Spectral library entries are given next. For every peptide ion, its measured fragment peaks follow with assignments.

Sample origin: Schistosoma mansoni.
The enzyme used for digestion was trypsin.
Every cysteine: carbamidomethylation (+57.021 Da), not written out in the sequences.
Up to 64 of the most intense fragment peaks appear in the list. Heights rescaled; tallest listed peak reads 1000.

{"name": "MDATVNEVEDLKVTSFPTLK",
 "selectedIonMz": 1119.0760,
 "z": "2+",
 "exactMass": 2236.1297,
 "mz_values": [173.129, 181.097, 198.290, 199.108, 201.124, 204.087, 219.113, 242.187, 244.093, 247.074, 254.150, 260.198, 270.108, 288.119, 288.135, 294.182, 306.145, 311.208, 315.166, 318.112, 343.162, 361.246, 369.177, 374.138, 383.139, 401.149, 401.220, 419.159, 429.181, 440.287, 458.297, 490.231, 500.218, 518.231, 525.264, 563.321, 587.231, 605.365, 692.398, 743.310, 744.290, 761.315, 793.445, 872.456, 882.688, 892.512, 902.456, 920.463, 927.479, 986.498, 1020.612, 1133.694, 1210.584, 1248.715, 1359.727, 1360.769, 1377.762, 1466.482, 1476.817, 1588.873, 1605.870, 1607.896, 1719.918, 1721.905],
 "intensity_values": [52, 67, 213, 42, 51, 66, 123, 72, 175, 393, 57, 151, 171, 49, 140, 109, 159, 62, 64, 281, 212, 60, 153, 42, 50, 553, 43, 350, 43, 90, 1000, 79, 275, 55, 46, 104, 56, 167, 236, 57, 47, 173, 695, 541, 48, 348, 53, 83, 58, 44, 469, 540, 57, 189, 74, 60, 649, 61, 314, 60, 97, 88, 798, 72],
 "assignment": ["int(TV-CO)", "int(PT-H2O)", "", "int(PT)", "int(TV)", "", "", "y2-H2O", "int(NE)", "b2", "", "y2", "int(DAT-H2O)", "int(DAT)", "", "", "", "", "int(TVN)", "b3", "int(VNE)", "y3", "", "", "", "b4-H2O", "", "b4", "", "y4-H2O", "y4", "a5", "b5-H2O", "b5", "", "", "", "y5", "y6", "b7-H2O", "b7-NH3", "b7", "y7", "", "", "y8", "", "", "", "", "y9", "y10", "", "y11", "", "", "y12", "", "y13", "", "y14", "", "y15", ""]}
Assignment confidence: 99%

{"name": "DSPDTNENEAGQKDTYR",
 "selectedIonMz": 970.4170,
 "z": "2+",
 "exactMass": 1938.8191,
 "mz_values": [134.296, 138.055, 144.158, 168.065, 175.072, 175.119, 203.856, 204.087, 205.969, 213.087, 270.111, 288.344, 314.135, 338.183, 348.676, 354.733, 395.204, 403.447, 403.491, 403.526, 403.552, 437.796, 439.231, 439.995, 442.304, 448.668, 488.184, 511.211, 548.573, 554.256, 630.676, 708.329, 848.662, 860.869, 867.435, 938.469, 1081.884, 1181.551, 1310.600, 1412.845, 1424.637, 1448.285, 1613.778, 1614.093, 1930.481],
 "intensity_values": [61, 160, 57, 89, 112, 369, 58, 110, 68, 144, 102, 73, 176, 107, 89, 74, 81, 116, 110, 132, 147, 95, 515, 84, 399, 83, 89, 87, 88, 270, 98, 97, 103, 161, 560, 1000, 156, 540, 390, 157, 239, 145, 177, 238, 190],
 "assignment": ["", "", "", "", "a2", "y1", "", "", "", "int(PD)", "", "", "int(PDT)", "y2", "", "", "", "", "", "", "", "", "y3", "", "", "", "", "", "", "y4", "", "", "", "y15-NH3++", "y7", "y8", "", "y10", "y11", "", "y12", "", "", "", ""]}
Assignment confidence: 99%

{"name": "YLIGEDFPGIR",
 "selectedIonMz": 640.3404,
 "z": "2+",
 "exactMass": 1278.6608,
 "mz_values": [91.053, 101.071, 102.055, 104.053, 110.071, 112.087, 115.087, 120.081, 129.102, 130.086, 136.076, 147.113, 149.023, 155.081, 158.092, 171.112, 173.128, 175.119, 183.113, 183.149, 185.165, 187.144, 197.128, 199.180, 201.123, 211.144, 213.159, 215.139, 223.108, 227.175, 229.118, 235.143, 239.114, 243.132, 244.165, 249.159, 251.149, 262.118, 263.139, 277.154, 279.171, 288.203, 317.186, 362.208, 371.239, 398.218, 425.250, 442.276, 451.228, 475.224, 543.337, 573.338, 589.347, 645.343, 688.378, 693.322, 704.373, 801.460, 802.447, 803.440, 833.414, 890.435, 1003.519, 1005.543],
 "intensity_values": [46, 90, 115, 64, 281, 45, 57, 592, 260, 95, 1000, 144, 151, 55, 60, 56, 326, 376, 43, 67, 286, 72, 77, 100, 304, 47, 176, 146, 97, 45, 84, 409, 46, 83, 70, 587, 76, 47, 754, 248, 72, 304, 87, 177, 53, 48, 111, 116, 50, 41, 43, 121, 423, 48, 183, 43, 66, 105, 89, 60, 50, 398, 246, 44],
 "assignment": ["", "", "imm E", "", "", "imm R-NH3", "", "imm F", "", "", "imm Y", "", "", "int(PG)", "y1-NH3", "int(IG)", "", "y1", "", "", "", "", "", "int(LI-CO)", "", "", "", "", "", "int(LI)", "", "", "", "", "", "a2", "", "", "", "b2", "", "y2", "", "", "", "", "y4-NH3", "y4", "", "", "", "", "y5", "", "", "", "y6", "", "", "", "y7", "y8", "y9", ""]}
Assignment confidence: 99%